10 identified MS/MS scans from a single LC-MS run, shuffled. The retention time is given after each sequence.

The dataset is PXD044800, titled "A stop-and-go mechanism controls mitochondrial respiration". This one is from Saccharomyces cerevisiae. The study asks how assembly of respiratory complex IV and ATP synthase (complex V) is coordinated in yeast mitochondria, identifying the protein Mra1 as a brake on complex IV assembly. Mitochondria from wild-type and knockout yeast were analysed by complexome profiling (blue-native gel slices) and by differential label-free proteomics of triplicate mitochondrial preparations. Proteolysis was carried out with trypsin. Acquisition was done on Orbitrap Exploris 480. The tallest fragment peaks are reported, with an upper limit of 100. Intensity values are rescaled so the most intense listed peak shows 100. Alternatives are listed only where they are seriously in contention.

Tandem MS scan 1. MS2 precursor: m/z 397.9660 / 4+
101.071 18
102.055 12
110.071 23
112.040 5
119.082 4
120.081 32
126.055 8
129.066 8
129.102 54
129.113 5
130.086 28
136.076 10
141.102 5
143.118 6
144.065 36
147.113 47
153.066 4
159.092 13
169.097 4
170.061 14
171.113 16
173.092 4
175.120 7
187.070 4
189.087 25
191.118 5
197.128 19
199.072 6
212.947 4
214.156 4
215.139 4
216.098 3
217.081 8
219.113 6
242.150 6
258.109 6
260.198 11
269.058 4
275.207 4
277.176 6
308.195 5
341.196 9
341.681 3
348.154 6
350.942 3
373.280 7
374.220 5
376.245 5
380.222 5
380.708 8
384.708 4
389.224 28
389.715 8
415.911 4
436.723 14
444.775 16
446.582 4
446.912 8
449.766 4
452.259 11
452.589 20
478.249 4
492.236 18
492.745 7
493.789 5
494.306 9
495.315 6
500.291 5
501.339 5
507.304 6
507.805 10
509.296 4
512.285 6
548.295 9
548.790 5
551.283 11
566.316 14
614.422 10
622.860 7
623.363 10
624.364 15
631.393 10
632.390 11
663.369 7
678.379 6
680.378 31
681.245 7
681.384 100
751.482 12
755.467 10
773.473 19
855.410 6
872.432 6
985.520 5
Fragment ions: {"y1 +K": 147.113, "y2 +L": 260.198, "y3 +L": 373.280, "y4 +Q": 501.339, "y5 +L": 614.422, "y6 +H": 751.482, "y6 2+": 376.245, "y7 2+ +H": 444.775, "y8 2+ +E": 509.296, "y9 2+ +N": 566.316, "y10 2+ +L": 622.860, "b2 +DT": 217.081, "y1-H2O": 129.102, "y1-NH3": 130.086, "y8-H2O 2+": 500.291, "y11-NH3 2+": 678.379, "b2-H2O": 199.072, "a2": 189.087, "imm(Q)": 101.071, "imm(E)": 102.055, "imm(H)": 110.071, "y10 2+ 13C": 623.363}
Sequence: DTQLNEHHLQLLK
ID confidence: secure, 99%
Other contenders: nothing close
Elution time: 78.2 minutes

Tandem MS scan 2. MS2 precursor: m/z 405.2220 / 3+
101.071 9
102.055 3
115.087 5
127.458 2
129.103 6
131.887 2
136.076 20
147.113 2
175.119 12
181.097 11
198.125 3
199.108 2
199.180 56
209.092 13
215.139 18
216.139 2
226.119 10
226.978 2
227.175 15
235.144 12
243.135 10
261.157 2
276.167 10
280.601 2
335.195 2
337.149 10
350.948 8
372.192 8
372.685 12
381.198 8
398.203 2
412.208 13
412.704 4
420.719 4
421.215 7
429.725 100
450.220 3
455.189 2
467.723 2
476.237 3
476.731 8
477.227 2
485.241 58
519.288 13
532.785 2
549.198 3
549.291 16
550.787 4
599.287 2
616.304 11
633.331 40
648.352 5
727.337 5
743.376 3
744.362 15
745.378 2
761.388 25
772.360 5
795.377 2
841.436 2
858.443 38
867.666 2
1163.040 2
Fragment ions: {"y1 +R": 175.119, "y2 +T": 276.167, "y4 +DK": 519.288, "y5 +N": 633.331, "y6 +Q": 761.388, "y6 2+": 381.198, "y7 +P": 858.443, "y7 2+": 429.725, "y9 2+ +LE": 550.787, "b2 +LL": 227.175, "y5-NH3": 616.304, "y6-H2O": 743.376, "y6-NH3": 744.362, "y6-H2O 2+": 372.192, "y6-NH3 2+": 372.685, "y7-H2O 2+": 420.719, "y7-NH3 2+": 421.215, "y8-H2O 2+": 485.241, "a2": 199.180, "internal PQ-CO": 198.125, "internal LE-CO": 215.139, "internal PQ": 226.119, "internal LE": 243.135, "internal PQND": 455.189, "imm(Q)": 101.071, "imm(E)": 102.055}
Sequence: LLEPQNDKTR
ID confidence: secure, 99%
Other contenders: nothing close
Elution time: 37.8 minutes

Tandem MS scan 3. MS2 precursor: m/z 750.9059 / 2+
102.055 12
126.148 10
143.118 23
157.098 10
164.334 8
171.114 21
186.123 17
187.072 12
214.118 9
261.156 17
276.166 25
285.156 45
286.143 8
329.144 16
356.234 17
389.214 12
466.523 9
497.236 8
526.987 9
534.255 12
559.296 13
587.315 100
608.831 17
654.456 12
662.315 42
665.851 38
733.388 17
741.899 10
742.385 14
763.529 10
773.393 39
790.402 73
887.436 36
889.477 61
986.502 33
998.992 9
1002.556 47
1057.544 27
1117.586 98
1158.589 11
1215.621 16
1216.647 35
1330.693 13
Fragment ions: {"y2 +TR": 276.166, "y4 +EE": 534.255, "y5 +Q": 662.315, "y6 +K": 790.402, "y7 +V": 889.477, "y8 +L": 1002.556, "y9 +D": 1117.586, "y9 2+": 559.296, "y10 +V": 1216.647, "y10 2+": 608.831, "y11 +N": 1330.693, "y11 2+": 665.851, "b2 +GL": 171.114, "b3 +N": 285.156, "a2": 143.118, "parent-H2O 2+": 741.899, "parent-NH3 2+": 742.385, "internal NV-CO": 186.123, "internal NV": 214.118, "internal NVD": 329.144, "imm(E)": 102.055}
Sequence: GLNVDLVKQEETR
ID confidence: secure, 99%
Other contenders: nothing close
Elution time: 80.6 minutes

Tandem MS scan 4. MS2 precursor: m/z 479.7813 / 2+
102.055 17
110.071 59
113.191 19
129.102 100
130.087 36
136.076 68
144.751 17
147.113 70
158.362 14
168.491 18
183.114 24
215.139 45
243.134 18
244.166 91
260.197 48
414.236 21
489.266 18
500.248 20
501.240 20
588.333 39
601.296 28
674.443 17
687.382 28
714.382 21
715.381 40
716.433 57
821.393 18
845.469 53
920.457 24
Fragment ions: {"y1 +K": 147.113, "y2 +L": 260.197, "y4 +ND": 489.266, "y5 +V": 588.333, "y6 +K": 716.433, "y7 +E": 845.469, "b2 +IE": 243.134, "y1-H2O": 129.102, "y1-NH3": 130.087, "y7-H2O 2+": 414.236, "a2": 215.139, "imm(E)": 102.055}
Sequence: IEKVNDLK
ID confidence: secure, 99%
Other contenders: nothing close
Elution time: 38.9 minutes

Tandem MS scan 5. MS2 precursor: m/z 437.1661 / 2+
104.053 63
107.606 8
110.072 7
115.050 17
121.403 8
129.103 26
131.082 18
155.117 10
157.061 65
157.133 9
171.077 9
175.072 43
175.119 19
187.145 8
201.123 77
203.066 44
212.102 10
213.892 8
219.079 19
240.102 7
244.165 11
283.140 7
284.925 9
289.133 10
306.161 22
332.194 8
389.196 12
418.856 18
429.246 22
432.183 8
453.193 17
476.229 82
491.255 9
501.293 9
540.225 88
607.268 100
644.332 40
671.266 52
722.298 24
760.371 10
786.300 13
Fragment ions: {"y1 +R": 175.119, "y2 +M": 306.161, "y3 +M(+15.99)": 453.193, "y4 +S": 540.225, "y5 +M": 671.266, "y6 +D": 786.300, "b2 +SD": 203.066, "y2-NH3": 289.133, "y3-CH4SO": 389.196, "y4-CH4SO": 476.229, "y5-CH4SO": 607.268, "y6-CH4SO": 722.298, "a2": 175.072, "imm(M)": 104.053}
Sequence: SDMSM(+15.99)MR
ID confidence: secure, 98%
Other contenders: nothing close
Elution time: 36.1 minutes

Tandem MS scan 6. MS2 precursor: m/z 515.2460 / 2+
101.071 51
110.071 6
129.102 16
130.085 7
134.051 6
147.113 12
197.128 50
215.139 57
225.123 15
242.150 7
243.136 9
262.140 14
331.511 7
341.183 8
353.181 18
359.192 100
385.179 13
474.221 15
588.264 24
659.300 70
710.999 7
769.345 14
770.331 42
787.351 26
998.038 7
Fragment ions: {"y1 +K": 147.113, "y2 +D": 262.140, "y3 +P": 359.192, "y4 +D": 474.221, "y5 +N": 588.264, "y6 +A": 659.300, "b2 +EL": 243.136, "y1-H2O": 129.102, "y1-NH3": 130.085, "y3-H2O": 341.183, "y7-H2O": 769.345, "y7-NH3": 770.331, "y7-H2O 2+": 385.179, "b2-H2O": 225.123, "b3-H2O": 353.181, "a2": 215.139, "internal LQ": 242.150, "imm(Q)": 101.071}
Sequence: ELQANDPDK
ID confidence: secure, 99%
Other contenders: nothing close
Elution time: 30.2 minutes

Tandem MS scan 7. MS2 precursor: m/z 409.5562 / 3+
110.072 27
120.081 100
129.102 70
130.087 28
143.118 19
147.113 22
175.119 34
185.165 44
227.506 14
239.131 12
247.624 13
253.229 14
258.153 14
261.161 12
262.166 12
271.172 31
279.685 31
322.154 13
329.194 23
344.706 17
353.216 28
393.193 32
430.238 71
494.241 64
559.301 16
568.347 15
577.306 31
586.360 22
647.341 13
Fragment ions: {"y1 +R": 175.119, "y2 +M(+15.99)": 322.154, "y3 +A": 393.193, "y4 +T": 494.241, "y4 2+": 247.624, "b2 2+ +KK": 129.102, "b5 +ESL": 586.360, "y3-CH4SO": 329.194, "b5-H2O": 568.347, "internal LF": 261.161, "imm(F)": 120.081}
Sequence: KKESLFTAM(+15.99)R
ID confidence: secure, 99%
Other contenders: nothing close
Elution time: 45.6 minutes

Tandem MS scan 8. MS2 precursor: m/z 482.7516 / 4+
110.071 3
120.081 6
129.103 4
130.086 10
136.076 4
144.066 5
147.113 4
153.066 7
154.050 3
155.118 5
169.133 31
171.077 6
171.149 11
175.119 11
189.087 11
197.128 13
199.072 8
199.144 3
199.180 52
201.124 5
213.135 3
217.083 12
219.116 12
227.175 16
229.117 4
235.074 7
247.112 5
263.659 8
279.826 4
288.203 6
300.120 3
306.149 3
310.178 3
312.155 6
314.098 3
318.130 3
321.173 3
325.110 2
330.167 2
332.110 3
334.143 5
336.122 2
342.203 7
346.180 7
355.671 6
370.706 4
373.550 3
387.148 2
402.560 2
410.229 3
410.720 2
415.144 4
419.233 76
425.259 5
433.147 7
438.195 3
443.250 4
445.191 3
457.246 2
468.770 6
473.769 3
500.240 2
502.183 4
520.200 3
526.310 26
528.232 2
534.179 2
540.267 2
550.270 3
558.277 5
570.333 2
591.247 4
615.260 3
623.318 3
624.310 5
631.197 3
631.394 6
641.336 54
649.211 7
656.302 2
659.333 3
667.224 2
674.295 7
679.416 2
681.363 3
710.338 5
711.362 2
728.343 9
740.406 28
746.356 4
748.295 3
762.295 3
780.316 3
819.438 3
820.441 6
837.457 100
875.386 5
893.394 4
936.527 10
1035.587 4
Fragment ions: {"y1 +R": 175.119, "y2 +I": 288.203, "y3 +H": 425.259, "y3 2+": 213.135, "y4 +T": 526.310, "y4 2+": 263.659, "y5 +D": 641.336, "y5 2+": 321.173, "y6 +V": 740.406, "y6 2+": 370.706, "y7 +P": 837.457, "y7 2+": 419.233, "y7 3+": 279.826, "y8 +V": 936.527, "y8 2+": 468.770, "y9 +V": 1035.587, "b2 +LL": 227.175, "b3 +D": 342.203, "b4 +T": 443.250, "b5 +D": 558.277, "b7 +TS": 746.356, "b8 +M(+15.99)": 893.394, "y5-NH3": 624.310, "y7-H2O 2+": 410.229, "y7-NH3 2+": 410.720, "b5-H2O": 540.267, "b7-H2O": 728.343, "b8-H2O": 875.386, "a2": 199.180, "internal VP-CO": 169.133, "internal TS-H2O": 171.077, "internal VV-CO": 171.149, "internal TS": 189.087, "internal VP": 197.128, "internal DT-H2O": 199.072, "internal VV": 199.144, "internal LD-CO": 201.124, "internal DT": 217.083, "internal M(+15.99)V-CO": 219.116, "internal LD": 229.117, "internal SM(+15.99)": 235.074, "internal M(+15.99)V": 247.112, "internal TDT-H2O": 300.120, "internal PVD": 312.155, "internal DTD-H2O": 314.098, "internal TDT": 318.130, "internal LDT": 330.167, "internal DTD": 332.110, "internal SM(+15.99)V": 334.143, "internal TSM(+15.99)": 336.122, "internal M(+15.99)VV": 346.180, "internal LDTD": 445.191, "imm(H)": 110.071}
Sequence: LLDTDTSM(+15.99)VVPVDTHIR
ID confidence: secure, 99%
Other contenders: nothing close
Elution time: 93.4 minutes

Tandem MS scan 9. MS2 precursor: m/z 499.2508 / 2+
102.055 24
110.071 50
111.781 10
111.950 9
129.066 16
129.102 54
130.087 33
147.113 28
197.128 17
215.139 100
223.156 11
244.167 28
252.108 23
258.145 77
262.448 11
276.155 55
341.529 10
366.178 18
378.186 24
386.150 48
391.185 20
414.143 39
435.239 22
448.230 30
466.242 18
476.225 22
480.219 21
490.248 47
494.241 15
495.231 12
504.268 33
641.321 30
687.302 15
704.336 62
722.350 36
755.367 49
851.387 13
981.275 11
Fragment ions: {"y1 +K": 147.113, "y2 +E": 276.155, "y3 +D": 391.185, "y4 +L": 504.268, "y5 +H": 641.321, "y6 +N": 755.367, "y6 2+": 378.186, "b4": 494.241, "b6 +LD": 722.350, "b7 +E": 851.387, "y1-H2O": 129.102, "y1-NH3": 130.087, "y2-H2O": 258.145, "b4-H2O": 476.225, "b6-H2O": 704.336, "a1": 102.055, "a2": 215.139, "a4": 466.242, "parent-H2O 2+": 490.248, "internal NH": 252.108, "internal HLD": 366.178, "internal NHLD": 480.219, "imm(H)": 110.071}
Sequence: EINHLDEK
ID confidence: secure, 99%
Other contenders: nothing close
Elution time: 30.7 minutes

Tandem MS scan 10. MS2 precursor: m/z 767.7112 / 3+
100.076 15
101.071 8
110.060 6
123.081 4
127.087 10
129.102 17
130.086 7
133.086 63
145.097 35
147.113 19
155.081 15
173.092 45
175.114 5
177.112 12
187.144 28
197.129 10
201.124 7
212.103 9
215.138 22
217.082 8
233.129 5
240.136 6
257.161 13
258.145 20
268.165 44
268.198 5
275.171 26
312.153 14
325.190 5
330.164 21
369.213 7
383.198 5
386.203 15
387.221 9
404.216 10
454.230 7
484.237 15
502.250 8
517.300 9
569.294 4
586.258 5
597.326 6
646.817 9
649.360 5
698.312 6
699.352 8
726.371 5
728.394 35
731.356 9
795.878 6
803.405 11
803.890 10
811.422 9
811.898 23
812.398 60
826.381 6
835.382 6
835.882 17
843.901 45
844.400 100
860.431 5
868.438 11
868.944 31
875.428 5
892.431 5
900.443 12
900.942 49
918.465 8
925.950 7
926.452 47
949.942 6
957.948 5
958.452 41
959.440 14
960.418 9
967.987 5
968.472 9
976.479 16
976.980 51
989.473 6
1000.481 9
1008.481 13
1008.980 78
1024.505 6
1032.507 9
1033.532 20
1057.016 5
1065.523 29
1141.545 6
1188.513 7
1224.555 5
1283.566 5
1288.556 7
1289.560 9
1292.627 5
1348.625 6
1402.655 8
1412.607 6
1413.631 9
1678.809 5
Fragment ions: {"y1 +K": 147.113, "y2 +Q": 275.171, "y3 +E": 404.216, "y4 +L": 517.300, "y6 +PN": 728.394, "y7 +M(+15.99)": 875.428, "y8 +N": 989.473, "y13 2+": 843.901, "y14 2+ +L": 900.443, "y15 2+ +D": 957.948, "y16 2+ +T": 1008.481, "b2 +AT": 173.092, "b4 +LT": 387.221, "b5 +D": 502.250, "b14 2+": 835.882, "y1-H2O": 129.102, "y1-NH3": 130.086, "y2-H2O": 257.161, "y2-NH3": 258.145, "y3-H2O": 386.203, "y13-CH4SO 2+": 811.898, "y13-NH3 2+": 835.382, "y14-CH4SO 2+": 868.438, "y15-CH4SO 2+": 925.950, "y16-CH4SO 2+": 976.479, "b2-H2O": 155.081, "b3-H2O": 268.165, "b4-H2O": 369.213, "b5-H2O": 484.237, "b6-H2O": 597.326, "a2": 145.097, "internal LTD-H2O": 312.153, "internal LTD": 330.164, "internal PNLE": 454.230, "imm(Q)": 101.071}
Sequence: ATLTDLPERWENM(+15.99)PNLEQK
ID confidence: secure, 99%
Other contenders: nothing close
Elution time: 104.2 minutes